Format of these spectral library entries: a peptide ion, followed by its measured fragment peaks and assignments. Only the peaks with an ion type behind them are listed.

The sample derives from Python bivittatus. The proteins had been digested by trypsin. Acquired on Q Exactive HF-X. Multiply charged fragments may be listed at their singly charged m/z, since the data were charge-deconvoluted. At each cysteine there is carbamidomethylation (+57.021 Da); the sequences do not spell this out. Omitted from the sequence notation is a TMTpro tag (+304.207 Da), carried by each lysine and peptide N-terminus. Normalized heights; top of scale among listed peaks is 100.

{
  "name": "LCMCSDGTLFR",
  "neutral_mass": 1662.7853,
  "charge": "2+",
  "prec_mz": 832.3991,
  "peak_mz": [593.341,175.119,418.299,305.214,1071.459,120.081,390.304,709.369,578.329,305.161,158.092,956.431,1229.529,322.188,869.400,1128.481,112.087,575.330,418.244,435.272],
  "height": [100,31,22,19,17,15,12,10,9,9,6,5,5,4,3,3,3,3,2,2],
  "label": ["y5","y1","b1","tag ion","b6","imm(F)","a1","b3","b2","y2-NH3","y1-NH3","b5","b8","y2","b4","b7","imm(R-NH3)","y5-H2O","y3-NH3","y3"]
}
Confidence in the match: 99%

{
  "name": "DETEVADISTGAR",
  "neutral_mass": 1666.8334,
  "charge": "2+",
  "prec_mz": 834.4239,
  "peak_mz": [1667.838,604.341,1064.506,1248.608,175.119,305.214,779.373,420.241,1119.566,889.474,878.441,949.477,549.285,790.404,1177.589,1018.514,1230.597,286.151,825.419,491.256,158.092,719.367,303.178,404.225,112.087,387.198],
  "height": [100,29,13,11,8,7,6,5,5,4,3,3,3,2,2,2,2,2,2,2,2,2,1,1,1,1],
  "label": ["prec","y6","b7","y12","y1","tag ion","b4","b1","y11","y9","b5","b6","b2","y8","b8","y10","y12-H2O","y3-NH3","prec-H2O(2+)","y5","y1-NH3","y7","y3","y4","imm(R-NH3)","y4-NH3"]
}
Confidence in the match: 99%

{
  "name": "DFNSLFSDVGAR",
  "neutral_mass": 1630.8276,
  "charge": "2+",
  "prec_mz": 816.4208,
  "peak_mz": [1631.836,402.246,1212.601,175.119,120.081,305.214,420.241,1230.596,768.384,881.469,158.092,303.178,951.488,681.353,286.151,517.272,751.374,385.220,1028.534,112.087,229.130],
  "height": [100,74,34,29,27,19,19,13,9,9,7,6,6,5,5,5,4,4,4,3,3],
  "label": ["prec","y4","y11","y1","imm(F)","tag ion","b1","b8","b4","b5","y1-NH3","y3","y9","b3","y3-NH3","y5","y7","y4-NH3","b6","imm(R-NH3)","y2-NH3"]
}
Confidence in the match: 99%

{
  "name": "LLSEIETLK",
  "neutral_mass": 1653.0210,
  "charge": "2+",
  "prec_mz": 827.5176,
  "peak_mz": [451.320,418.298,305.215,564.404,531.383,665.453,860.539,1123.653,747.455,390.304,1090.635,618.415,1203.716,989.583,794.494,907.576],
  "height": [100,56,36,34,29,20,18,18,13,13,12,10,7,7,5,5],
  "label": ["y1","b1","tag ion","y2","b2","y3","b5","y7","b4","a1","b7","b3","b8","b6","y4","y5"]
}
Confidence in the match: 99%

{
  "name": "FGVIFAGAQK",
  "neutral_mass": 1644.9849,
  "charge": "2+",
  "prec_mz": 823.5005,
  "peak_mz": [451.320,608.373,721.457,925.544,707.438,452.283,305.215,1038.629,868.528,579.378,778.475,939.564,509.305,1067.622,1194.719,1195.686,120.081,650.416,996.583,424.289,562.352,840.532],
  "height": [100,91,87,87,74,73,67,59,55,53,53,50,34,32,27,25,21,20,18,18,15,11],
  "label": ["y1","b3","b4","y6","y4","b1","tag ion","y7","b5","y2","y5","b6","b2","b8","y9","b9","imm(F)","y3","b7","a1","y2-NH3","a5"]
}
Confidence in the match: 99%